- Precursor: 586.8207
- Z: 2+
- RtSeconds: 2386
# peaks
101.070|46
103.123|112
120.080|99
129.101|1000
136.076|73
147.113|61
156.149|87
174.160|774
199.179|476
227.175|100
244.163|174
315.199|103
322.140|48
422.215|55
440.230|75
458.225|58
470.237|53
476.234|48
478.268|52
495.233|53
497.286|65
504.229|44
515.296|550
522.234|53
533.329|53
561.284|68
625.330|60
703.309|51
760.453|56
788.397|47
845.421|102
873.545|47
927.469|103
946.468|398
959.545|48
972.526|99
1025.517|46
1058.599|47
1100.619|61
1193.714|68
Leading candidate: LITGYFYAPK
Match confidence: near certain
Mods: none
Chemical formula: C59H85N11O14
Calculated mass: 1171.6277 Da
Precursor mass error: -0.8 ppm
Share of listed intensity explained: 50%
Bond coverage: 8 of 9
Termini: one end was not made by the enzyme
Fragment assignments:
- 129.101: y1-H2O
- 199.179: a2
- 946.468: y8
- 244.163: y2
- 315.199: y3
- 845.421: y7
- 227.175: b2
- 120.080: immonium F
- 136.076: immonium Y
- 147.113: y1
- 625.330: y5
- 478.268: y4
- 322.140: int(TGY)
- 788.397: y6

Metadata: Digestion enzyme: trypsin.